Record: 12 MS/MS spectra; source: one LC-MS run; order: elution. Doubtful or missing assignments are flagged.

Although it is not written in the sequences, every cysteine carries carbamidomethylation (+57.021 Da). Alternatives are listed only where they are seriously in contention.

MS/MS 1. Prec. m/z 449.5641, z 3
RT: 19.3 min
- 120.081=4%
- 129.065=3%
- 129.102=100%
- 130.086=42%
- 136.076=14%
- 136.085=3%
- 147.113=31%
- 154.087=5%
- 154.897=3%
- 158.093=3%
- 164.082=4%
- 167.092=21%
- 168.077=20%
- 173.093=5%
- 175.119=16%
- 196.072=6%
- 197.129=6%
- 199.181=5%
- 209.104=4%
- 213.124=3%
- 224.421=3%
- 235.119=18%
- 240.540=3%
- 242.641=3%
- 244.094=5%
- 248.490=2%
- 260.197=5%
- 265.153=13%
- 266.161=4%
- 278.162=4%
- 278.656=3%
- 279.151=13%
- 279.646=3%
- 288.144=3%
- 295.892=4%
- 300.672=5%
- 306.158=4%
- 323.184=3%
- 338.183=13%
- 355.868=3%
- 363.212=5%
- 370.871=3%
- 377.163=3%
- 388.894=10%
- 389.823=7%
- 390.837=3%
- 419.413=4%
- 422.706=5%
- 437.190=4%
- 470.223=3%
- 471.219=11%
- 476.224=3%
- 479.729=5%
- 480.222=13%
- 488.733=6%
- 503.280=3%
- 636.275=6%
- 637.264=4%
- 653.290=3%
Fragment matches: none made
Peptide: no confident match

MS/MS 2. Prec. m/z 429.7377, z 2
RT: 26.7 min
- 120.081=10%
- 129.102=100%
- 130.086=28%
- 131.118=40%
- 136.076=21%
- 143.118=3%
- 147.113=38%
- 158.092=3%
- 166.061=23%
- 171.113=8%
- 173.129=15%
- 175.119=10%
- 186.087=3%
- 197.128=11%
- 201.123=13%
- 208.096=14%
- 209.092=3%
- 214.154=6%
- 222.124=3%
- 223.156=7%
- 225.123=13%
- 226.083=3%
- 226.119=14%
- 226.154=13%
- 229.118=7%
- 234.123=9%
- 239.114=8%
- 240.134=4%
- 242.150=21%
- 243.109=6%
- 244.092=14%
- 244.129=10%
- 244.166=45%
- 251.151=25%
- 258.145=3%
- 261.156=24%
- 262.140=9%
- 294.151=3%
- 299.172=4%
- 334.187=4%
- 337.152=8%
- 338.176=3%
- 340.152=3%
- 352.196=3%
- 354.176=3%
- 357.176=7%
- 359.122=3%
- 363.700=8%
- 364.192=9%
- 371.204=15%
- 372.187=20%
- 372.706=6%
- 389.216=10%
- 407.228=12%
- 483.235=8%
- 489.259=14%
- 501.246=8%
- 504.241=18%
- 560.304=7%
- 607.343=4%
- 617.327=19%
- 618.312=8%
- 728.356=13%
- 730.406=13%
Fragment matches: 147.113 -> y1 +K, 261.156 -> y2 +N, 389.216 -> y3 +Q, 504.241 -> y4 +D, 617.327 -> y5 +L, 242.150 -> b2 +LQ, 129.102 -> y1-H2O, 130.086 -> y1-NH3, 244.129 -> y2-NH3, 371.204 -> y3-H2O, 372.187 -> y3-NH3, 728.356 -> y6-NH3, 364.192 -> y6-H2O²⁺, 225.123 -> b2-NH3, 214.154 -> a2, 357.176 -> int(QLD)
Peptide: LQLDQNK
Estimated confidence: highly likely, 90%
Monoisotopic mass: 857.4607 Da
Share of listed intensity explained: 43%

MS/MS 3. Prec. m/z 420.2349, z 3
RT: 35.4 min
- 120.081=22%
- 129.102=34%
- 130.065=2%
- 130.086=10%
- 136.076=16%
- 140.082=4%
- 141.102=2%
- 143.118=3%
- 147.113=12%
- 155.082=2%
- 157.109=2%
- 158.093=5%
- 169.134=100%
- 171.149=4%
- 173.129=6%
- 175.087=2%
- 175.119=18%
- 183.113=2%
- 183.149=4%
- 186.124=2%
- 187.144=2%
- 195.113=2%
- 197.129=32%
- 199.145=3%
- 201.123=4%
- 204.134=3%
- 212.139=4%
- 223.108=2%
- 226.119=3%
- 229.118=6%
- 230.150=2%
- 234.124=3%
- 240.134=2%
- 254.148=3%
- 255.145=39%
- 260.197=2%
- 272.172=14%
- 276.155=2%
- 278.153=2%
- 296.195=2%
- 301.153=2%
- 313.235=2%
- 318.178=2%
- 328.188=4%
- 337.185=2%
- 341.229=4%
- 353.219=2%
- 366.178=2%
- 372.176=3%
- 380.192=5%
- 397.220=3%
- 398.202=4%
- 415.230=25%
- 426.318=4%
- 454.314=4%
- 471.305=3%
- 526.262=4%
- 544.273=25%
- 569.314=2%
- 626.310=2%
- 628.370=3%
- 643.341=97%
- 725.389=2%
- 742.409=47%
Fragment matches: none made
Peptide: unidentified

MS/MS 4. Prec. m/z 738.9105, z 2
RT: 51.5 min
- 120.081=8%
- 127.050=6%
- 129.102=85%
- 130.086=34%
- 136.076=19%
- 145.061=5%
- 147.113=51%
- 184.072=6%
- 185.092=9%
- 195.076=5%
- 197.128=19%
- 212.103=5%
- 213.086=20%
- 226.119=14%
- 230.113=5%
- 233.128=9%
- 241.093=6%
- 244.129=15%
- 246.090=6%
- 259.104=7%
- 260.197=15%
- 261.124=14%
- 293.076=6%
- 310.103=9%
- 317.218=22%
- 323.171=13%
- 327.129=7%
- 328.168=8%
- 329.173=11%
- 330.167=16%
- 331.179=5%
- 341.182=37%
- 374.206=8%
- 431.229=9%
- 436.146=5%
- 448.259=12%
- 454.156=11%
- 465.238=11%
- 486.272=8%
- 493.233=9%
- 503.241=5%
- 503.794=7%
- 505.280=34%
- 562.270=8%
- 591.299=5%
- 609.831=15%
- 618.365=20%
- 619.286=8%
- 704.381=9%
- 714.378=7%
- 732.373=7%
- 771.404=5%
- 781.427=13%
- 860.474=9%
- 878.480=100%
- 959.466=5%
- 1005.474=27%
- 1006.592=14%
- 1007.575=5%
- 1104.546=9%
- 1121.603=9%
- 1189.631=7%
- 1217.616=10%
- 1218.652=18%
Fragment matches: 147.113 -> y1 +K, 260.197 -> y2 +I, 562.270 -> b4, 1005.474 -> b8, 503.241 -> b8²⁺, 1104.546 -> b9 +V, 1217.616 -> b10 +L, 129.102 -> y1-H2O, 130.086 -> y1-NH3, 1189.631 -> a10, 136.076 -> imm. Y
Peptide: RYNQTLNDVLIK
Estimated confidence: more likely than not, 75%

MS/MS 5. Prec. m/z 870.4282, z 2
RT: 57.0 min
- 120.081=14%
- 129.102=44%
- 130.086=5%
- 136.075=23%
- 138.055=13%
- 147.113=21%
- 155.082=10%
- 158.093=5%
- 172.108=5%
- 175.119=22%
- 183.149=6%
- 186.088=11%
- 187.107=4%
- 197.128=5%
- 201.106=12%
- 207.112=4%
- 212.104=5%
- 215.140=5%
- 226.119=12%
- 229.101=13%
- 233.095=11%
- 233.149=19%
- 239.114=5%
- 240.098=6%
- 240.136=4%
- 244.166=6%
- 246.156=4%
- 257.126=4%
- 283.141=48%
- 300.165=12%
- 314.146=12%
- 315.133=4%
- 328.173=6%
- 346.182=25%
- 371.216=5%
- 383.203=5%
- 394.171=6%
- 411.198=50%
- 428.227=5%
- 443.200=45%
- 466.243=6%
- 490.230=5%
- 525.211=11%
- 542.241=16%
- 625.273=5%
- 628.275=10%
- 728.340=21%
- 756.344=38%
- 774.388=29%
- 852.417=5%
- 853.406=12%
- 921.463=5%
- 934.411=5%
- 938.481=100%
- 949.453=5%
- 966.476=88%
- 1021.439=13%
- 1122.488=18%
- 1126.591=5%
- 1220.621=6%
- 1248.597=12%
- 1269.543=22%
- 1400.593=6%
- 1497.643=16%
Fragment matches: none made
Peptide: none found

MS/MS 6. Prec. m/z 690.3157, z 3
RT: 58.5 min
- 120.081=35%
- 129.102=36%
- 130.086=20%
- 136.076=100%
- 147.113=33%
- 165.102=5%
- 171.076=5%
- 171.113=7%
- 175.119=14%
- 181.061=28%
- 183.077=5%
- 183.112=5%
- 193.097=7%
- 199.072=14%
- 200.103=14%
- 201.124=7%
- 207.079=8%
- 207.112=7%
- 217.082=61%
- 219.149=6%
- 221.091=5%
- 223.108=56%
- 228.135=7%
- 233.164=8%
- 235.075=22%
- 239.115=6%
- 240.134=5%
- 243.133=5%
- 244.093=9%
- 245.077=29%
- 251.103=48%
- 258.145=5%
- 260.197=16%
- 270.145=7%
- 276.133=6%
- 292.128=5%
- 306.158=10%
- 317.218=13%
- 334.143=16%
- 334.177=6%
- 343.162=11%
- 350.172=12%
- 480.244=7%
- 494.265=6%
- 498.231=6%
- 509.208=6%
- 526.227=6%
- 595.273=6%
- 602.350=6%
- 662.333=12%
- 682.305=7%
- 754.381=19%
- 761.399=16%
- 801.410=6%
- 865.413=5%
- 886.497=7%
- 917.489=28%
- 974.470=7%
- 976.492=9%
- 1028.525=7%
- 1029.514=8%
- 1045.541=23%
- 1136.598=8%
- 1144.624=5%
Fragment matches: 147.113 -> y1 +K, 260.197 -> y2 +I, 602.350 -> y5 +NEV, 886.497 -> y8 +GNL, 1136.598 -> y10 +SY, 245.077 -> b2 +DE, 129.102 -> y1-H2O, 130.086 -> y1-NH3, 217.082 -> a2, 343.162 -> int(NEV), 136.076 -> imm. Y
Peptide: DETGETHYSYGNLNEVIK
Estimated confidence: more likely than not, 80%

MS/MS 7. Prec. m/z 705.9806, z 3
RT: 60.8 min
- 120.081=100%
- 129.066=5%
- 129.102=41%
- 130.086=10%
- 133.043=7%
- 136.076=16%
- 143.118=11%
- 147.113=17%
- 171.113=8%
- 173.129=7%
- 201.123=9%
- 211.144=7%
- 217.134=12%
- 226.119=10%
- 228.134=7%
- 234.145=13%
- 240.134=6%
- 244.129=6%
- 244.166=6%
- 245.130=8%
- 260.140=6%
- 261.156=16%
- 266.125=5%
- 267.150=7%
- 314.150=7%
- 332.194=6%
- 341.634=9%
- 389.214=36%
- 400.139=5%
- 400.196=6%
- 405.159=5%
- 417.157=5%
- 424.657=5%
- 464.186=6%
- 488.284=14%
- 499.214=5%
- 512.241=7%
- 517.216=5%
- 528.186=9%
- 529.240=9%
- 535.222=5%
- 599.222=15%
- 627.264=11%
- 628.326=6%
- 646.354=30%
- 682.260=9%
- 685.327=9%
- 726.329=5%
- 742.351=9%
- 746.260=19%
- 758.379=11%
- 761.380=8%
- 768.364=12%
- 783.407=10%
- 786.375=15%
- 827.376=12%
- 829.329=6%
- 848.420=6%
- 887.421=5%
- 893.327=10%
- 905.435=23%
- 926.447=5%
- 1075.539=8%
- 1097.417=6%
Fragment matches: none made
Peptide: unknown
Several fragments fit a peptide of similar m/z: DM(+15.99)HQAM(+15.99)FFGLGSDGTVGANK [z=3] - 147.113 -> y1, 261.156 -> y2, 332.194 -> y3, 389.214 -> y4, 488.284 -> y5, 528.186 -> b4, 599.222 -> b5, 646.354 -> y7, 746.260 -> b6, 761.380 -> y8, 893.327 -> b7, 905.435 -> y10, 1075.539 -> y12, 1097.417 -> b9

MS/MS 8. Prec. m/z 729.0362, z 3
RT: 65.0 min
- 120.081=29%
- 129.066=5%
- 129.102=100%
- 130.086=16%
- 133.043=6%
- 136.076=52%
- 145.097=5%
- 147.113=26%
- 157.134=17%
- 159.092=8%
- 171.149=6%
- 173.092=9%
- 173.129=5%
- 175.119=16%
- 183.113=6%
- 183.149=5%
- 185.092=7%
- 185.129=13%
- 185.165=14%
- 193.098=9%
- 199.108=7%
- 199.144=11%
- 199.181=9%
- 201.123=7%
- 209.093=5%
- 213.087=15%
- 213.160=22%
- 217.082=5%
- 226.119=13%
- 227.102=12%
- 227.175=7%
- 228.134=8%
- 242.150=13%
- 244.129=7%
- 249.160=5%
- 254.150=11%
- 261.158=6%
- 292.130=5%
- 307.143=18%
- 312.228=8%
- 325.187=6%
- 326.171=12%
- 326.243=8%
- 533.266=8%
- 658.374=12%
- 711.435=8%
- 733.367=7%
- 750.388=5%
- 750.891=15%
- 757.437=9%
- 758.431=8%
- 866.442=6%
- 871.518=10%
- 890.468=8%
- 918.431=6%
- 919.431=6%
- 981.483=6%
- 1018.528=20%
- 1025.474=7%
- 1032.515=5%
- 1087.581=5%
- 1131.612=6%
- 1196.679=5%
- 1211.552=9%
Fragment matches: 147.113 -> y1 +K, 261.158 -> y3 +GG, 533.266 -> y6 +NTG, 866.442 -> y9 +GYI, 750.891 -> y14²⁺, 129.066 -> b2 +AG, 129.102 -> y1-H2O, 130.086 -> y1-NH3, 244.129 -> y3-NH3, 325.187 -> int(PLN), 120.081 -> imm. F, 136.076 -> imm. Y
Peptide: AGNSNIKFPLNYGYINTGGGK
Estimated confidence: about even, 55%

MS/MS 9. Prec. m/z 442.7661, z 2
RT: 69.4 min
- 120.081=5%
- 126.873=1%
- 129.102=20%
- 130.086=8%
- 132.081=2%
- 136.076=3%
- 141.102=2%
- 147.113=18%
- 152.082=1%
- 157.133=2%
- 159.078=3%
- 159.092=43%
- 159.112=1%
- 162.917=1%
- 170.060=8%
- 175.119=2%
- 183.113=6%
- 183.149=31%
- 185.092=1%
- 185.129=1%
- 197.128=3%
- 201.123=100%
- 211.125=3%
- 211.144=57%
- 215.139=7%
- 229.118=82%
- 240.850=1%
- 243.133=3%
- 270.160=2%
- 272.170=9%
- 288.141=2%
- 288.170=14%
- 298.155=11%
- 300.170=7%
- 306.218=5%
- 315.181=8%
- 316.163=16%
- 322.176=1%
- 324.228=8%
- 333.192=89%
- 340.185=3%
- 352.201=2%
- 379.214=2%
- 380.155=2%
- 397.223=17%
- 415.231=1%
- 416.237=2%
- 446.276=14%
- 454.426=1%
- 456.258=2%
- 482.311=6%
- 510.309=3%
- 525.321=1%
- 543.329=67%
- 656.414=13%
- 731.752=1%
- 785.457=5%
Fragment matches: 147.113 -> y1 +K, 333.192 -> y2 +W, 446.276 -> y3 +L, 543.329 -> y4 +P, 272.170 -> y4²⁺, 656.414 -> y5 +I, 785.457 -> y6 +E, 229.118 -> b2 +VE, 129.102 -> y1-H2O, 130.086 -> y1-NH3, 315.181 -> y2-H2O, 316.163 -> y2-NH3, 525.321 -> y4-H2O, 201.123 -> a2, 183.149 -> int(IP-CO), 211.144 -> int(IP), 215.139 -> int(EI-CO), 243.133 -> int(EI), 300.170 -> int(LW), 322.176 -> int(EIP-H2O), 324.228 -> int(IPL), 340.185 -> int(EIP), 397.223 -> int(PLW), 510.309 -> int(IPLW), 159.092 -> imm. W
Peptide: VEIPLWK
Estimated confidence: highly likely, 95%
Monoisotopic mass: 883.5167 Da
Share of listed intensity explained: 86%

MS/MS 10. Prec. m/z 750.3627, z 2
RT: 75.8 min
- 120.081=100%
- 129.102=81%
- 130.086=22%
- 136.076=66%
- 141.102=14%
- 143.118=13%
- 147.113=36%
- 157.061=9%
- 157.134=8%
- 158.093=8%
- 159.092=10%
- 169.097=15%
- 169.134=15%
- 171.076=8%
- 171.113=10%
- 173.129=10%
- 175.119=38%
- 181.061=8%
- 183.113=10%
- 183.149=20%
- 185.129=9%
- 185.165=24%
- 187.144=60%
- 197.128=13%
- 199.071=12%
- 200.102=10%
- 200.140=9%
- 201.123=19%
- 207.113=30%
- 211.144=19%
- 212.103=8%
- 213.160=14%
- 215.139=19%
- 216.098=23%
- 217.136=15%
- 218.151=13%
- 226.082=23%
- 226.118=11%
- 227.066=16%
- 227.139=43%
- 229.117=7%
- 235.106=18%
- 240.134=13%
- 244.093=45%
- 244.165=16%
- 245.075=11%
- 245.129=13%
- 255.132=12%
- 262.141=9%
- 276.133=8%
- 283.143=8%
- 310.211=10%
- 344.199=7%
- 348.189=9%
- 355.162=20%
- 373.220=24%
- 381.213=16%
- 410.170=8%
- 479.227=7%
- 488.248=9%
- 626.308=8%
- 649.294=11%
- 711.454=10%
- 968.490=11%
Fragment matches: 147.113 -> y1 +K, 218.151 -> y2 +A, 381.213 -> y3 +Y, 244.093 -> b2 +NE, 129.102 -> y1-H2O, 130.086 -> y1-NH3, 200.140 -> y2-H2O, 201.123 -> y2-NH3, 226.082 -> b2-H2O, 227.066 -> b2-NH3, 216.098 -> a2, 240.134 -> int(PAA), 283.143 -> int(NPA), 348.189 -> int(IYA), 355.162 -> int(PAAD), 410.170 -> int(DFF), 649.294 -> int(PAADFF), 120.081 -> imm. F, 136.076 -> imm. Y
Peptide: NENPAADFFIYAK
Estimated confidence: more likely than not, 65%

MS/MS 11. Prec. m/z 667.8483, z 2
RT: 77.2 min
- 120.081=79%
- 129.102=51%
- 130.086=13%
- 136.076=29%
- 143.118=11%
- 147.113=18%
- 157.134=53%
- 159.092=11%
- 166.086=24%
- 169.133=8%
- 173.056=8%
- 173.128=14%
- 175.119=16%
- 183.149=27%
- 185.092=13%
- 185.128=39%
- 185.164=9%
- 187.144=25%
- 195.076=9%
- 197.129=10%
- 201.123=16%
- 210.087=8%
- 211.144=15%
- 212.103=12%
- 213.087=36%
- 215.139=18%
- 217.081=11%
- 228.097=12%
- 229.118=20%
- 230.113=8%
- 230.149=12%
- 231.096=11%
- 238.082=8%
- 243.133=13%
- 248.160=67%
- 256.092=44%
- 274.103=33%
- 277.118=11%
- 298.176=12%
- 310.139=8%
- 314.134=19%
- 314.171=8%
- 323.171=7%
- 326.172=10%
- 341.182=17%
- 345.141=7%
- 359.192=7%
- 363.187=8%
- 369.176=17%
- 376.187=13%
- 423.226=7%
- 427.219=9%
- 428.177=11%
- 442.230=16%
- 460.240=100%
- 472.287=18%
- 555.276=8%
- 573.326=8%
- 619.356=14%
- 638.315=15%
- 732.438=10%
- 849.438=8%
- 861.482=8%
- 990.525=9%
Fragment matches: none made
Peptide: no confident match

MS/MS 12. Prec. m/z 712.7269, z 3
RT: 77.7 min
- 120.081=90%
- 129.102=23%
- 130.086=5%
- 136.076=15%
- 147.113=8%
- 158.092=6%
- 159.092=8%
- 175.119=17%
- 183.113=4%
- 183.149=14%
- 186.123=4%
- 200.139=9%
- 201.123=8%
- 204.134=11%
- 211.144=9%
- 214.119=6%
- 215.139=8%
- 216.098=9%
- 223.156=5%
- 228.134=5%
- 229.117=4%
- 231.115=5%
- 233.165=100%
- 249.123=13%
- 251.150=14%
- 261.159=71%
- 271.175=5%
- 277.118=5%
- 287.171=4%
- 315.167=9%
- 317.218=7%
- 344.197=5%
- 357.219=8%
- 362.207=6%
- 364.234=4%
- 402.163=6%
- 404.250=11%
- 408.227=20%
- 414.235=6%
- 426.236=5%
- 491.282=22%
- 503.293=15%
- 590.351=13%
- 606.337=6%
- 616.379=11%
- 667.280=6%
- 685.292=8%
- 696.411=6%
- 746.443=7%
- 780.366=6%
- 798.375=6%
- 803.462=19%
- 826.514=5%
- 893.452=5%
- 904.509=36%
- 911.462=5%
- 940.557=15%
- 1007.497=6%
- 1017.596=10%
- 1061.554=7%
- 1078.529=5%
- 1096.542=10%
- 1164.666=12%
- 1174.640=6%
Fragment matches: none made
Peptide: no confident match

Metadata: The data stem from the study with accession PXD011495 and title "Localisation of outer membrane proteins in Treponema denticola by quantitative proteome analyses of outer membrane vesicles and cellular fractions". Source organism: Treponema denticola ATCC 35405. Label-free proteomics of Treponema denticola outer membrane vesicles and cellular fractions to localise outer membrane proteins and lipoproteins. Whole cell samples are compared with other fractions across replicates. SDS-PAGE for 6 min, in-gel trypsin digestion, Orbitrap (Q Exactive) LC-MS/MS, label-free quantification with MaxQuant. Experimental condition: strain: ATCC 35405. Digested with trypsin. Note that the instrument was Q Exactive.